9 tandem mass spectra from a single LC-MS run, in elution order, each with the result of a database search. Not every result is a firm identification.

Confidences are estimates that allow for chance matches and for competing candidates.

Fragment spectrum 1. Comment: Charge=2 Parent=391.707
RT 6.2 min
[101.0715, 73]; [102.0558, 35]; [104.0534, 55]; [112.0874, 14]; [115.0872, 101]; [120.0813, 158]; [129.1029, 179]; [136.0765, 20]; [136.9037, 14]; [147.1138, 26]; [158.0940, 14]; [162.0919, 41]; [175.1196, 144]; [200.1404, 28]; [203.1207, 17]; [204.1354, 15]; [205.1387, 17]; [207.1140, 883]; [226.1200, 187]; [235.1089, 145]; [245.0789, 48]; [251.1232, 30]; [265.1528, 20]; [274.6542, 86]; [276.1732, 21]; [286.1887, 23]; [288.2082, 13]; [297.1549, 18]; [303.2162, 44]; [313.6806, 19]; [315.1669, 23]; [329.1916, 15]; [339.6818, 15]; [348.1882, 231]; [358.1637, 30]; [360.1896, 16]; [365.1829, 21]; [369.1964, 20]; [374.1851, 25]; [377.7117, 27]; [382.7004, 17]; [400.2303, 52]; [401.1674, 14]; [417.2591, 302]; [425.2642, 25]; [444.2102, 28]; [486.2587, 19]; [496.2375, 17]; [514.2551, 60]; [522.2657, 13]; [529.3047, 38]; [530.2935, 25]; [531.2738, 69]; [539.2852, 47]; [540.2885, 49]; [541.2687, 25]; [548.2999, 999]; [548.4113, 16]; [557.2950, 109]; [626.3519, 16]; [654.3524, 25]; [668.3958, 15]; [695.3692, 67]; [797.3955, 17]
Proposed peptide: QLGSSYK, probability 0.35 / none of these, probability 0.65
Labelled peaks: 101.0715 = a1, 129.1029 = y1-H2O, 136.0765 = Imm-Y, 147.1138 = y1, 382.7004 = prec-H2O^2, 541.2687 = y5, 654.3524 = y6

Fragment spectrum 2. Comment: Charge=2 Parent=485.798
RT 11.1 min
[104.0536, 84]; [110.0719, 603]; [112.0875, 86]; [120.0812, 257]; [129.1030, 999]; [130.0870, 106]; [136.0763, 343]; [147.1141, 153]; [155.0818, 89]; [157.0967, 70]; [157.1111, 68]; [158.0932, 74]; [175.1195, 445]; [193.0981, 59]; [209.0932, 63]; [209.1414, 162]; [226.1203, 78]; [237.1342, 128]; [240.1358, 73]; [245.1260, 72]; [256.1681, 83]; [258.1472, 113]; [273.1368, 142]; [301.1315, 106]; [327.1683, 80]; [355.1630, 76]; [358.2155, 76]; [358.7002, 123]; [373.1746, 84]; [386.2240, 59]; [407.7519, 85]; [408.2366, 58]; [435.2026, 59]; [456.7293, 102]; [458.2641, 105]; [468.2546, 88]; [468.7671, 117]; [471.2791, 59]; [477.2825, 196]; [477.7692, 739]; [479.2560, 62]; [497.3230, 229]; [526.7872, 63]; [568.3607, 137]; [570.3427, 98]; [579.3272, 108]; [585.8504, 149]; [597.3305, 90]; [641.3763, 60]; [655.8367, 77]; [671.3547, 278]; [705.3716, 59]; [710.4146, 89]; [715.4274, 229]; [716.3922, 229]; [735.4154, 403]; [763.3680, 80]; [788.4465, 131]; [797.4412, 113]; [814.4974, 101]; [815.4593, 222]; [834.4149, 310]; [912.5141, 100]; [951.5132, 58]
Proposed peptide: no peptide assigned

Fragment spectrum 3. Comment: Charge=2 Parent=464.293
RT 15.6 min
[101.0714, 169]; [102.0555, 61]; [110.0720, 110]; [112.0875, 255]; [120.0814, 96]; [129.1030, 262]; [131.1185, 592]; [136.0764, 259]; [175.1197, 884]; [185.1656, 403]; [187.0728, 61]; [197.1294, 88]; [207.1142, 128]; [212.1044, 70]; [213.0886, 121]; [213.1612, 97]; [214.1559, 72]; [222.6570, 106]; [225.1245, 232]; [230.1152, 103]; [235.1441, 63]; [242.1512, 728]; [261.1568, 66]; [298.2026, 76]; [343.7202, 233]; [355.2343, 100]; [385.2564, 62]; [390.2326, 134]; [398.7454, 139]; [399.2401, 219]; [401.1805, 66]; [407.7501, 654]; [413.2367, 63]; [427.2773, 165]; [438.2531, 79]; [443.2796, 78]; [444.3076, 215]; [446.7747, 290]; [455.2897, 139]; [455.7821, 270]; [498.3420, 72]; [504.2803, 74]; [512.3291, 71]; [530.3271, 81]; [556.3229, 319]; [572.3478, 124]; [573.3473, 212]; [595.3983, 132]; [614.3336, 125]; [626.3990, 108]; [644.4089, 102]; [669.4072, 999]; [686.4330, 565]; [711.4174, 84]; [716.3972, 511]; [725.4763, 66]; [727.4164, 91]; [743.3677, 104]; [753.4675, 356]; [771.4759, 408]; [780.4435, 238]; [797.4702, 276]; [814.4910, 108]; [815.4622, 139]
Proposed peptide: LQLELRR, probability 0.70 / none of these, probability 0.30
Labelled peaks: 101.0714 = Imm-Q, 102.0555 = Imm-E, 112.0875 = Imm-R-NH3, 175.1197 = y1, 214.1559 = a2, 225.1245 = b2-NH3, 242.1512 = b2, 343.7202 = y5^2, 355.2343 = b3, 398.7454 = y6-H2O^2, 399.2401 = y6-NH3^2, 407.7501 = y6^2, 427.2773 = y3-NH3, 444.3076 = y3, 455.2897 = prec-H2O^2, 455.7821 = prec-NH3^2, 556.3229 = y4-NH3, 573.3473 = y4, 669.4072 = y5-NH3, 686.4330 = y5, 753.4675 = b6, 797.4702 = y6-NH3, 814.4910 = y6

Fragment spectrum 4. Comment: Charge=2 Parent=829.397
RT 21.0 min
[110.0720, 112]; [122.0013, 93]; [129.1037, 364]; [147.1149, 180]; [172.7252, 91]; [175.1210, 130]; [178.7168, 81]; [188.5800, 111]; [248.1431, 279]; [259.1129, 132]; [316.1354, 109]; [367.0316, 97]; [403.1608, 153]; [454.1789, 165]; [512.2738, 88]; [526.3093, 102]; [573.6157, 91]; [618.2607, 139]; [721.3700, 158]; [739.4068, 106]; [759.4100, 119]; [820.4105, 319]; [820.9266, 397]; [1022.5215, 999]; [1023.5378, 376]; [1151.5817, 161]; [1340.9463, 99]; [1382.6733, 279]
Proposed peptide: unidentified

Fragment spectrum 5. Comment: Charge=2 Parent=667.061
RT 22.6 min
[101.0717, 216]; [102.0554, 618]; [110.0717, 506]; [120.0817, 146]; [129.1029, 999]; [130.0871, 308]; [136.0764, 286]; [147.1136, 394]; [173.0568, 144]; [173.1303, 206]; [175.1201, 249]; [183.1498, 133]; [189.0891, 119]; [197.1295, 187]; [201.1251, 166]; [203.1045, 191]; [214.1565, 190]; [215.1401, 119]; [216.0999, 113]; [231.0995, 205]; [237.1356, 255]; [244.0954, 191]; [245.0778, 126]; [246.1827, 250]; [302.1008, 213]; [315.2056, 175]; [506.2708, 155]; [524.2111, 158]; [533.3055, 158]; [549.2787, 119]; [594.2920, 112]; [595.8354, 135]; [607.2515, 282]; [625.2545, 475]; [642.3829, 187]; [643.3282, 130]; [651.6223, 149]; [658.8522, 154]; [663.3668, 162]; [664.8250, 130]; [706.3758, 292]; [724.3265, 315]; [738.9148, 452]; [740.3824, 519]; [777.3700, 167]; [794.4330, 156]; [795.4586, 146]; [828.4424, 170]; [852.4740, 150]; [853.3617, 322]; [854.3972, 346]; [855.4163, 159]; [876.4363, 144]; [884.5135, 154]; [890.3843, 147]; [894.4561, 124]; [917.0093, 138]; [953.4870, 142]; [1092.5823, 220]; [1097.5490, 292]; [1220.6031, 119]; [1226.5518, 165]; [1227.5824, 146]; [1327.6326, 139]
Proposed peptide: no confident match
Seems to contain ions of: VHDGDTVEAGDELTEGSVNPHDMLK/4 at m/z 667.06, with 147.1136 = y1, 237.1356 = b2, 524.2111 = b5, 625.2545 = b6, 724.3265 = b7, 953.4870 = y8, 1327.6326 = y12

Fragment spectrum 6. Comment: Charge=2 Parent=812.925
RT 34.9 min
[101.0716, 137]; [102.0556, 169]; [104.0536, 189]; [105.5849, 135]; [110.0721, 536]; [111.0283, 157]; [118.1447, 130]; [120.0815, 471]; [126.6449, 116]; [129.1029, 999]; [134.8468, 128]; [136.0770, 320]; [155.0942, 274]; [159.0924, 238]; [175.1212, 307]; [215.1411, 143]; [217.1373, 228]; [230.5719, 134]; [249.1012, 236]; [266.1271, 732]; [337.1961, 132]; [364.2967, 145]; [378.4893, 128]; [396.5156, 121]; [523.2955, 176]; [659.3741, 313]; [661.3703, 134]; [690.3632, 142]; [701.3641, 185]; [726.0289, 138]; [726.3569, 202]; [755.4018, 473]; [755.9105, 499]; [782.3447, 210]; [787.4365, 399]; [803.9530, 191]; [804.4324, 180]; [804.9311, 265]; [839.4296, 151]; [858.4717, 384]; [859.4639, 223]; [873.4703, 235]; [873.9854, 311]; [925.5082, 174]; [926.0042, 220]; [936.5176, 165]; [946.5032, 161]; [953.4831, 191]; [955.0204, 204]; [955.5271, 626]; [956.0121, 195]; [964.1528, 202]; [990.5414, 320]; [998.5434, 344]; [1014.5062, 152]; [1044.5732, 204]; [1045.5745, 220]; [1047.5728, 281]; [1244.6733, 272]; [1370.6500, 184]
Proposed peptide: TIYVSDGDLPIFER, probability 0.30 / none of these, probability 0.70
Labelled peaks: 102.0556 = Imm-E, 120.0815 = Imm-F, 136.0770 = Imm-Y, 175.1212 = y1, 215.1411 = b2, 661.3703 = y5, 946.5032 = y8

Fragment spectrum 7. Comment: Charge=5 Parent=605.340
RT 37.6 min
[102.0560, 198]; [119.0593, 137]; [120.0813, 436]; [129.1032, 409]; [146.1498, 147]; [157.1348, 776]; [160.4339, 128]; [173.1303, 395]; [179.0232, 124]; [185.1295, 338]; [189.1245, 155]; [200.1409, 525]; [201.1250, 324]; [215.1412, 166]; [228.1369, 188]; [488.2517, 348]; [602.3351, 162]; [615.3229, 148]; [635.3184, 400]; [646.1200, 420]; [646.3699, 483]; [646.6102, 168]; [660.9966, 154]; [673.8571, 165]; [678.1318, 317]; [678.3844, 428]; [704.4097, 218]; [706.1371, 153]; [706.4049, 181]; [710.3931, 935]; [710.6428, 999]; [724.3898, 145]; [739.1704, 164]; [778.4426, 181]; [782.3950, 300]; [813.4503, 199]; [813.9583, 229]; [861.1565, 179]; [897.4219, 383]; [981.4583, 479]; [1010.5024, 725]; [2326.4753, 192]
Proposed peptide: not identified

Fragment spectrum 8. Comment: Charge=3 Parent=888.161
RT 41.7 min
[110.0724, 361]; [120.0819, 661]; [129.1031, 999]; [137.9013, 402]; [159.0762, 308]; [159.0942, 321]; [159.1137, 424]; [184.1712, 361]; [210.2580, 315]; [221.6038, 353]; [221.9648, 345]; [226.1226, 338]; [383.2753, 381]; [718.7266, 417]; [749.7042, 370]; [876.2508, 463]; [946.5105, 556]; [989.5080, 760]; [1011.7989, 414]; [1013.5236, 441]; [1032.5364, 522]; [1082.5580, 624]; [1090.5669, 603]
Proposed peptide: no confident match

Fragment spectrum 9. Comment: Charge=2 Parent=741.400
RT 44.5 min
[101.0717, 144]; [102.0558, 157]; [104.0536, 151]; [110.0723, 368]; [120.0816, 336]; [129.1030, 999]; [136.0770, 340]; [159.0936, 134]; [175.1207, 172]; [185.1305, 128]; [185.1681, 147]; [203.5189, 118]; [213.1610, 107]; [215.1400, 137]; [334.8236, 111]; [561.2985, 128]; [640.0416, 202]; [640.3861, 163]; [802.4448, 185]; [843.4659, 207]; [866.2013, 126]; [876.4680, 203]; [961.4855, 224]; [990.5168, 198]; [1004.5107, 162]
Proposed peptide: unidentified

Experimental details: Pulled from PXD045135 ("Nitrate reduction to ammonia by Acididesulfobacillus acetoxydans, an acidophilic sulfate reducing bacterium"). Taxonomy: Acididesulfobacillus acetoxydans. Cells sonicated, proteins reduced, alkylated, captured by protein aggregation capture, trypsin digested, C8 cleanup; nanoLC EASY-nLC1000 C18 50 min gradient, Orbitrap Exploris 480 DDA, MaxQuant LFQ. Sample conditions: strain: DSM 29876; material: cells; medium: anoxic basal medium with glycerol and yeast extract; time: mid-exponential phase; treatment: nitrate as electron acceptor (20 mM nitrate). Enzymatic digestion was performed using trypsin. Fragmentation was carried out by HCD, with Orbitrap Exploris 480 as the instrument.